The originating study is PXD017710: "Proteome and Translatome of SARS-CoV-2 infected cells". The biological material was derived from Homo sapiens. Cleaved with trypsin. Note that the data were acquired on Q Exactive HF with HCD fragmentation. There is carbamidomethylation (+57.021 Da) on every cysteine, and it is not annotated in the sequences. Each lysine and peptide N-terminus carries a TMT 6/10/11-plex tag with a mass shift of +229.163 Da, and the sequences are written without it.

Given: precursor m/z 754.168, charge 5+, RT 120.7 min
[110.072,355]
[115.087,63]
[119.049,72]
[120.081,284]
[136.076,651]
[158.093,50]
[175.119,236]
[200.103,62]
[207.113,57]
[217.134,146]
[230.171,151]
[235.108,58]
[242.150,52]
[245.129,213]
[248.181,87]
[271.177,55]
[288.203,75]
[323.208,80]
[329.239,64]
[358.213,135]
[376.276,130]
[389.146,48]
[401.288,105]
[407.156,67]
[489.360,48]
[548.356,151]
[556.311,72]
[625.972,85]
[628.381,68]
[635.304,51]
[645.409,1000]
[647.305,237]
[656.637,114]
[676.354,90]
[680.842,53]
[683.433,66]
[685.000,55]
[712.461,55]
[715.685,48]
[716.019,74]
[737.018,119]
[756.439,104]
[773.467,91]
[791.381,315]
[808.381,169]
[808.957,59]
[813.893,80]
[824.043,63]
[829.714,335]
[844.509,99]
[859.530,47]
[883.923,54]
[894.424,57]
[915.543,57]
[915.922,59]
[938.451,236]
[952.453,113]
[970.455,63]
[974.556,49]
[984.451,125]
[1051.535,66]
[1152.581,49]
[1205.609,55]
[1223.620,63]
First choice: VTMDDFLTAHHEM(ox)GHIQYDMAYAAQPFLLR (very high)
Modified residues: oxidation on M13; Calculated mass: 3765.7945 Da; Intensity explained: 77%; Bonds covered: 21 of 29; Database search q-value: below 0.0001; Observed mass: 3765.804 Da; Order taken from the database: T2-D4, H11-E12, M13-G14, I16-Q17, Y18-D19, M20-Y22
Assigned peaks: 645.409 is y5 | 136.076 is imm(Y) | 110.072 is imm(H) | 829.714 is b19^3 | 791.381 is b5 | 120.081 is imm(F) | 175.119 is y1 | 938.451 is b6 | 245.129 is internal PF | 230.171 is whole tag | 548.356 is y4 | 217.134 is internal PF-28 | 358.213 is internal PFL | 984.451 is b15^2 | 737.018 is b17^3 | 656.637 is b15^3 | 401.288 is y3 | 756.439 is y6-17 | 844.509 is y7 | 773.467 is y6 | 676.354 is b4 | 323.208 is y5^2 | 813.893 is b12^2 | 288.203 is y2 | 628.381 is y5-17 | 407.156 is internal QYD | 1051.535 is b7 | 329.239 is b1 | 1223.620 is b9 | 200.103 is internal AQ | 915.922 is b14^2 | 235.108 is internal AY | 207.113 is internal AY-28 | 915.543 is y8 | 271.177 is y2-17 | 1205.609 is b9-18 | 680.842 is b10^2 | 242.150 is internal IQ | 158.093 is y1-17 | 1152.581 is b8